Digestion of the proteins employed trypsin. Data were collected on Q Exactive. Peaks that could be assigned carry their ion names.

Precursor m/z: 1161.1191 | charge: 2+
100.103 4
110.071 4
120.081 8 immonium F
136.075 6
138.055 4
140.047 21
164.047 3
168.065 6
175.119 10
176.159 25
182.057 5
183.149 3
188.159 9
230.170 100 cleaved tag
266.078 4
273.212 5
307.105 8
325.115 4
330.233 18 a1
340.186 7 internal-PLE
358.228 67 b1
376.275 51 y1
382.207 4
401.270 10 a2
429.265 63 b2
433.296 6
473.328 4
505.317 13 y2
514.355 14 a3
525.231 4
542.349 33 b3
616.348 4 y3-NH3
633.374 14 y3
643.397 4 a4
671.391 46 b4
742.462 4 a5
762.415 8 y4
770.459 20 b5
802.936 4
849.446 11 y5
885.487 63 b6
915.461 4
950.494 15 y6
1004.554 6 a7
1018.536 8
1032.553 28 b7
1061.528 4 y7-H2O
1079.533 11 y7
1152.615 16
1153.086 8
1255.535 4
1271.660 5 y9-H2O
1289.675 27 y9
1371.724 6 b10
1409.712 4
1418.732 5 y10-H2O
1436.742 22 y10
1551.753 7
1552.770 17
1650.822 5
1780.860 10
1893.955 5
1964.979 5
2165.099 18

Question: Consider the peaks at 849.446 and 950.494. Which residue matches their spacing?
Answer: It works out to 101.048, which fits threonine (T) (residue mass 101.048).

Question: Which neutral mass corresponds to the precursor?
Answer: Subtract 1.00728 from the m/z and multiply the result by 2: 2320.224 Da.

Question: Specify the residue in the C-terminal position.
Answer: Lysine (K).

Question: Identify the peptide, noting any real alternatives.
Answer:
* [TMT6plex]-QAIEVDFPLETSEQEK[TMT6plex]	0.99

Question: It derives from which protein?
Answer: Uncharacterized protein (NEMVEDRAFT_v1g211304, A7SF37), residues 146 to 161; number of other genes with the same peptide: 2.

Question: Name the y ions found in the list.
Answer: y1, y2, y3, y4, y5, y6, y7, y9 and y10.